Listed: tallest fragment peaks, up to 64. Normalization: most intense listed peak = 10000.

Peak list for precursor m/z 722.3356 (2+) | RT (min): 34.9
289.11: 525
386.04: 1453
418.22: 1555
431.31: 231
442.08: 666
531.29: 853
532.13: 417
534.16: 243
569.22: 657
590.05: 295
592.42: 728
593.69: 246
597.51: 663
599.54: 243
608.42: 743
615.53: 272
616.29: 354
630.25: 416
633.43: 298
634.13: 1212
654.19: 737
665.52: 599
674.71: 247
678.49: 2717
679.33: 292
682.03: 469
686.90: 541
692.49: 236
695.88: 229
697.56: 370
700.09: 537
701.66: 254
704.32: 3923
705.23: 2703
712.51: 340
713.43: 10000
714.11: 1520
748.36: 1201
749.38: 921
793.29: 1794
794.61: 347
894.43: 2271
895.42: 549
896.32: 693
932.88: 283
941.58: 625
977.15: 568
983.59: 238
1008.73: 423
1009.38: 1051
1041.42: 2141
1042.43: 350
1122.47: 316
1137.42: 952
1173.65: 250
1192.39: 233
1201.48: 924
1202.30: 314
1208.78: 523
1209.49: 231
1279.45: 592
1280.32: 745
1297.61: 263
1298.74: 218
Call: QNC[Carbamidomethyl]FTDFIEAAK (confidence 0.99)
Modifications: carbamidomethylation on C3
Mass error: +4.6 ppm
Explained intensity: 57%
Protein: Prolyl endopeptidase (Tb10.6k15.2520, Q38AG2)
Location: 519-530
Protein's organism: Trypanosoma brucei
Observed mass: 1442.657 Da
Stretches of unproven order: Q1-N2, A10-K12
Peak assignments:
289.11: 525 <y3>
386.04: 1453 <b3-NH3>
418.22: 1555 <y4>
431.31: 231 <?>
442.08: 666 <?>
531.29: 853 <y5>
532.13: 417 <?>
534.16: 243 <?>
569.22: 657 <?>
590.05: 295 <?>
592.42: 728 <?>
593.69: 246 <?>
597.51: 663 <?>
599.54: 243 <?>
608.42: 743 <?>
615.53: 272 <?>
616.29: 354 <?>
630.25: 416 <?>
633.43: 298 <?>
634.13: 1212 <b5-NH3>
654.19: 737 <?>
665.52: 599 <?>
674.71: 247 <?>
678.49: 2717 <y6>
679.33: 292 <y6 M+1>
682.03: 469 <?>
686.90: 541 <?>
692.49: 236 <?>
695.88: 229 <?>
697.56: 370 <?>
700.09: 537 <?>
701.66: 254 <?>
704.32: 3923 <?>
705.23: 2703 <?>
712.51: 340 <?>
713.43: 10000 <prec-H2O^2+>
714.11: 1520 <prec-NH3^2+>
748.36: 1201 <b6-H2O>
749.38: 921 <?>
793.29: 1794 <y7>
794.61: 347 <?>
894.43: 2271 <y8>
895.42: 549 <?>
896.32: 693 <b7-NH3>
932.88: 283 <?>
941.58: 625 <?>
977.15: 568 <?>
983.59: 238 <?>
1008.73: 423 <?>
1009.38: 1051 <b8-NH3>
1041.42: 2141 <y9>
1042.43: 350 <y9 M+1>
1122.47: 316 <?>
1137.42: 952 <b9-H2O>
1173.65: 250 <?>
1192.39: 233 <?>
1201.48: 924 <y10>
1202.30: 314 <y10 M+1>
1208.78: 523 <?>
1209.49: 231 <b10-NH3>
1279.45: 592 <b11-H2O>
1280.32: 745 <?>
1297.61: 263 <?>
1298.74: 218 <?>

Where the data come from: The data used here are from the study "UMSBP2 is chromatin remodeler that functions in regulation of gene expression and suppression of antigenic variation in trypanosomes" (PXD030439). The biological source of the sample is Trypanosoma brucei. Experimental condition: material: cell lysate; treatment: affinity pull-down with TbUMSBP2 bait; extract: high-salt eluate, SDS-PAGE gel band, tryptic digest. Proteins were subjected to digestion with trypsin. Acquisition details: instrument LTQ Orbitrap, fragmentation CID. Fragment tolerance: 0.5 m/z.